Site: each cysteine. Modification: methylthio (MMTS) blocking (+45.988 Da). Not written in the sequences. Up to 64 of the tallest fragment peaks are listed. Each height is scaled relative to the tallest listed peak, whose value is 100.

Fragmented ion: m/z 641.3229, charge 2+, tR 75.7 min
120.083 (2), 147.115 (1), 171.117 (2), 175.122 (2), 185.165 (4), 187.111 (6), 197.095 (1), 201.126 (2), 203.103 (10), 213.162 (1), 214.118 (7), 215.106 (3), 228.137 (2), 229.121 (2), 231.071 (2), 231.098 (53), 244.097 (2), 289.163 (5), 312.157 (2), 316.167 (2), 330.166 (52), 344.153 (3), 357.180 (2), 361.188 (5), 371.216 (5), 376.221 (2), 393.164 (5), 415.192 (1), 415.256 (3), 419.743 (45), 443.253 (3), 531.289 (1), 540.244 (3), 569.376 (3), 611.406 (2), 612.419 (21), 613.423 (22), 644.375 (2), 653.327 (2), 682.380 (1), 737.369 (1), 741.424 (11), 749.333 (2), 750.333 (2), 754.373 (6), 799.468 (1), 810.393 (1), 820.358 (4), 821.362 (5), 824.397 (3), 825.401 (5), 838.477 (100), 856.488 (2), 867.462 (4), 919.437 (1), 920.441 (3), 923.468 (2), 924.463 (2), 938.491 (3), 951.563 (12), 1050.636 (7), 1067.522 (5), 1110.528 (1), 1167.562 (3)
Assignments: y1 175.12, a2 187.11, b2-H2O 197.10, b2 215.11, y4 540.24, y5 653.33, y6 754.37, y7 867.46, y8 938.49, y9 1067.52
Candidate: DVEALTLYSDR [0.90]
Modifications: none | Chemical formula: C55H88N14O21 | Monoisotopic mass: 1280.6248 Da | Precursor mass error: +5.0 ppm | Bond coverage: 7 of 10 | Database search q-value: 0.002
Further peaks fit a co-eluting peptide: TEVIPPLIENR, 2+, precursor 640.87. Ions: b2 231.10, y2 289.16, b3 330.17, b4 443.25, y4 531.29, y5 644.38, y6 741.42, y7 838.48, y8 951.56, y9 1050.64

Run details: The sample under study is from Rattus norvegicus. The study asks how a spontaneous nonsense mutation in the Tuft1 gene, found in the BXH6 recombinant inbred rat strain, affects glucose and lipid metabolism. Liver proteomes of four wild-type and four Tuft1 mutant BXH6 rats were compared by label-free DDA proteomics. Conditions of this sample: strain: BXH6 recombinant inbred; material: liver; genotype: Tuft1 nonsense mutant. The digesting enzyme was trypsin. Instrument: Orbitrap Exploris 480 (fragmentation by HCD).